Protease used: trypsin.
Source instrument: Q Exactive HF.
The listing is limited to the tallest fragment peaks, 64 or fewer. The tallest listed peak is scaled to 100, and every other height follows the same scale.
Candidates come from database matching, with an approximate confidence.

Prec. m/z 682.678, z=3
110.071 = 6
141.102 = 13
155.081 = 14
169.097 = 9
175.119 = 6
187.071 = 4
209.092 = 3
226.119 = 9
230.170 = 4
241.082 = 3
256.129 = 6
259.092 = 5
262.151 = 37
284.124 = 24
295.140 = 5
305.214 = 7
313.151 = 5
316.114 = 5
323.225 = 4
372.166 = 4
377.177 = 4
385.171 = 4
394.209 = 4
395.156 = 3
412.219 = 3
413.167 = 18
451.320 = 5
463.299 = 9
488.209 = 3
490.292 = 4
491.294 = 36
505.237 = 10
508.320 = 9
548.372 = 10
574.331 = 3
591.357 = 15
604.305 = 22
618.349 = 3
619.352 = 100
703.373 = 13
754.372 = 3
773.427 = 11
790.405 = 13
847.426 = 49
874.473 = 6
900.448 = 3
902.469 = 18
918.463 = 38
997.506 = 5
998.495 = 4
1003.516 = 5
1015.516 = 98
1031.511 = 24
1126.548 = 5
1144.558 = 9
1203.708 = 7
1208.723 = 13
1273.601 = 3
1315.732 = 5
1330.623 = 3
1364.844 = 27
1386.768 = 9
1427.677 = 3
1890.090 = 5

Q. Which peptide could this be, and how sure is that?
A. (+304.21)-WQPGEEPAGSVVQDSR, very high, 99%

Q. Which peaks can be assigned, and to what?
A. y1 at 175.119; y2 at 262.151; y3 at 377.177; y4 at 505.237; y5 at 604.305; y6 at 703.373; y7 at 790.405; y8 at 847.426; y9 at 918.463; y10 at 1015.516; y11 at 1144.558; y12 at 1273.601; y13 at 1330.623; y14 at 1427.677; b1 at 491.294; b2 at 619.352; b4 at 773.427; b5 at 902.469; b6 at 1031.511; y4-NH3 at 488.209; y9-H2O at 900.448; y10-H2O at 997.506; y10-NH3 at 998.495; y11-H2O at 1126.548; a1 at 463.299; a2 at 591.357; a5 at 874.473; a6 at 1003.516; internal-PA-CO at 141.102; internal-PG at 155.081; internal-PA at 169.097; internal-GE at 187.071; internal-QP at 226.119; internal-EE-H2O at 241.082; internal-EE at 259.092; internal-PGE at 284.124; internal-PAGS at 313.151; internal-GEE at 316.114; internal-PAGSV at 412.219; internal-PGEE at 413.167; whole tag at 305.214

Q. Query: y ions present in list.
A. y1, y2, y3, y4, y5, y6, y7, y8, y9, y10, y11, y12, y13 and y14.

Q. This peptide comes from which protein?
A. Ubiquitin carboxyl-terminal hydrolase (Uchl5, A0ABK0LGX9), residues 35 to 50.

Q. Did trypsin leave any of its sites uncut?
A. None.

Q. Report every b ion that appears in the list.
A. b1, b2, b4, b5 and b6.